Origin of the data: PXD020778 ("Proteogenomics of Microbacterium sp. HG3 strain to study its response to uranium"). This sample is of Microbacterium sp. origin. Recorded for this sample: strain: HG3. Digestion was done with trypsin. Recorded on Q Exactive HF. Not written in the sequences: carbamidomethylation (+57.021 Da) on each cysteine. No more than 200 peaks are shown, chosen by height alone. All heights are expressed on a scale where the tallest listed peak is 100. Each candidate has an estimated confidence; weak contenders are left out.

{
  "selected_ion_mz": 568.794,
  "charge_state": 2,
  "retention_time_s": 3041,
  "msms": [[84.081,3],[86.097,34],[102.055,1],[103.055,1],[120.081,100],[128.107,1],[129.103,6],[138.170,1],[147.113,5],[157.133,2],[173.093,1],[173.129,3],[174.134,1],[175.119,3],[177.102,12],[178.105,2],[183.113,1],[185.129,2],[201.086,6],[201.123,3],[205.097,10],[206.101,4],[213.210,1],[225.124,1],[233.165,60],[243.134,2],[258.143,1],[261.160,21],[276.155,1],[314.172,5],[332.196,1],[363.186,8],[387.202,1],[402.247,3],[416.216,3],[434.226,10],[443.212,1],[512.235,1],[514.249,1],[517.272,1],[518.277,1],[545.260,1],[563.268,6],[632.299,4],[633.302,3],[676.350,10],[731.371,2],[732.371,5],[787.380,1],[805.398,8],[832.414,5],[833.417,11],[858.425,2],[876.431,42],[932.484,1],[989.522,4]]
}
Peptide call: FLAELEASEK, probability 0.99
Elemental formula: C51H81N11O18
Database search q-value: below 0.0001
Observed mass: 1135.573 Da
Order not fixed by the main ion series: none
Identified fragments:
* 84.081 = immonium K-NH3
* 86.097 = immonium L/I
* 102.055 = immonium E
* 120.081 = immonium F
* 129.103 = y1-H2O
* 147.113 = y1
* 157.133 = internal LA-CO
* 173.093 = internal AE-CO
* 185.129 = internal LA
* 201.086 = internal AE
* 225.124 = internal EL-H2O
* 233.165 = a2
* 243.134 = internal EL
* 258.143 = y2-H2O
* 261.160 = b2
* 276.155 = y2
* 314.172 = internal LAE
* 332.196 = b3
* 363.186 = y3
* 416.216 = y4-H2O
* 434.226 = y4
* 443.212 = internal AELE
* 545.260 = y5-H2O
* 563.268 = y5
* 676.350 = y6
* 787.380 = y7-H2O
* 805.398 = y7
* 858.425 = y8-H2O
* 876.431 = y8
* 989.522 = y9